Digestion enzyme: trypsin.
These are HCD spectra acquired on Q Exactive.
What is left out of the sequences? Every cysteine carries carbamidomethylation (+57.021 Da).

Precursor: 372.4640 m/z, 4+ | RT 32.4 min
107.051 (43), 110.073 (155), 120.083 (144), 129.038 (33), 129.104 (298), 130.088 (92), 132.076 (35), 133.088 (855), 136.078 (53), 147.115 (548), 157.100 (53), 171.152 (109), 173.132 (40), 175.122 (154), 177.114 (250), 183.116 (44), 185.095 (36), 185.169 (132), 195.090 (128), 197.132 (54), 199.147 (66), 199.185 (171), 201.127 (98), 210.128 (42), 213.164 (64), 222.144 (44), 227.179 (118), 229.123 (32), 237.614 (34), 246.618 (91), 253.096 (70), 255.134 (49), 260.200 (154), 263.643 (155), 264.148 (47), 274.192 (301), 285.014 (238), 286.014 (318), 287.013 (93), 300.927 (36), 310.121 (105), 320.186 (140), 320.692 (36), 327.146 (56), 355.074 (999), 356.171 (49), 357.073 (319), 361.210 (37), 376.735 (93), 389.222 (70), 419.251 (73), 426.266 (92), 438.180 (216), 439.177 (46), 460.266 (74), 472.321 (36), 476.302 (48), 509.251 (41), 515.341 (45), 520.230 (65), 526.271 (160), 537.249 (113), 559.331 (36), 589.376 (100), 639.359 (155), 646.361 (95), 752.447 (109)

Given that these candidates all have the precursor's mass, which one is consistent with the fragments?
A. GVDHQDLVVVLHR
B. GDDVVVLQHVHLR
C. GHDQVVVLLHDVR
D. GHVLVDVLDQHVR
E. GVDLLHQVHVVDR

C. b and y ions matched: 2 for A, 1 for B, 11 for C, 3 for D and 1 for E.

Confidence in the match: 0.99
Assignments:
imm(H) 110.073
y(1) 175.122
b(2) 195.090
y(4)-NH3(2+) 255.134
y(4)(2+) 263.643
y(2) 274.192
b(3) 310.121
y(5)(2+) 320.186
y(6)(2+) 376.735
y(3) 389.222
y(7)(2+) 426.266
b(4) 438.180
y(4)-NH3 509.251
b(5)-NH3 520.230
y(4) 526.271
b(5) 537.249
y(5) 639.359
y(6) 752.447